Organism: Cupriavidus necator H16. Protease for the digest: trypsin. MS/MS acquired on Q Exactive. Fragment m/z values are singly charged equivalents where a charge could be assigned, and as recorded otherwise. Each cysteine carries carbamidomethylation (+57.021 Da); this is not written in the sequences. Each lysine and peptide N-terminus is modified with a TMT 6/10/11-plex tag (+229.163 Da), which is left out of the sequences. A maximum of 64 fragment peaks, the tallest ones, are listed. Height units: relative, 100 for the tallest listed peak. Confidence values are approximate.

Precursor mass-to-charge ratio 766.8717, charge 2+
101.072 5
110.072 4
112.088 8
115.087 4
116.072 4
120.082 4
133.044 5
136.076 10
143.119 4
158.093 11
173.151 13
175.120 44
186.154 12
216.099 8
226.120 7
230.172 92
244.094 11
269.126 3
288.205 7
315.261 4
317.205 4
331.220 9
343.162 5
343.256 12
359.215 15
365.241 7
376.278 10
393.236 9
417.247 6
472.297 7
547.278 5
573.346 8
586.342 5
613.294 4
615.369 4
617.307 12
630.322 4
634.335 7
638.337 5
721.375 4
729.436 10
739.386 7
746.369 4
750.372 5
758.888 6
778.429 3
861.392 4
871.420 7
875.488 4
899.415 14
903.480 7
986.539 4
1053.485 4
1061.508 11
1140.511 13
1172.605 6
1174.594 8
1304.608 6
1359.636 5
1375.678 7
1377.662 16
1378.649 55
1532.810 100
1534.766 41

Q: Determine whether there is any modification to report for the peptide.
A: Negative.

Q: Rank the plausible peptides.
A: YSGTTCPFSQR, confident

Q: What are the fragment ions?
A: y1 at 175.12; y5 at 634.34; y9 at 1053.49; y10 at 1140.51; b1 at 393.24; b4 at 638.34; b5 at 739.39; b6 at 899.42; y1-NH3 at 158.09; y5-NH3 at 617.31; b5-H2O at 721.38; a1 at 365.24; a6 at 871.42; imm(Q) at 101.07; imm(R-NH3) at 112.09; imm(F) at 120.08; imm(C(cam)) at 133.04; imm(Y) at 136.08; intact tag at 230.17